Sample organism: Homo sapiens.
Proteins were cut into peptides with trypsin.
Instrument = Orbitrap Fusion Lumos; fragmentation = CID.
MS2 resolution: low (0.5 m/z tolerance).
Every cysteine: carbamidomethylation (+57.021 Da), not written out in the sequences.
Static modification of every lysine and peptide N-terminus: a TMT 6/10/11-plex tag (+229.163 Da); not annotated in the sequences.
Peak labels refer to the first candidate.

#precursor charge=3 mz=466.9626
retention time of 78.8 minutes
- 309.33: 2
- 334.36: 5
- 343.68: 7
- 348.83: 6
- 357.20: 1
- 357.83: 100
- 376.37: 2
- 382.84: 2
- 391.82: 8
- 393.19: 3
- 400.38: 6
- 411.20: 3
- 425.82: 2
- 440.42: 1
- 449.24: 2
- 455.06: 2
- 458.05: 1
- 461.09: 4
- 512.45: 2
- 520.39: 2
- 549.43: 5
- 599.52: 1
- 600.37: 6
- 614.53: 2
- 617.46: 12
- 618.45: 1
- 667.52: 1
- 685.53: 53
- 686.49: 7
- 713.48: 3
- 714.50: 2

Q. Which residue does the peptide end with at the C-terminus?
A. K (lysine).

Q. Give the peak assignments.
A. {"334.36": "b(5)-H2O 2+", "357.83": "y(5) 2+", "382.84": "b(6)-H2O 2+", "391.82": "b(6) 2+", "400.38": "b(2)", "512.45": "b(9) 2+", "617.46": "y(4)", "618.45": "y(4) isotope", "685.53": "b(5)", "686.49": "b(5) isotope"}

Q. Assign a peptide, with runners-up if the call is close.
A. LGLTAPPGSK
Reliability: 0.99

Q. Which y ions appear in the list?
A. y4 and y5.

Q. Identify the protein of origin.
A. Adapter SH3BGRL (SH3BGRL, O75368), residues 95 to 104.

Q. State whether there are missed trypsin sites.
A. No missed cleavages.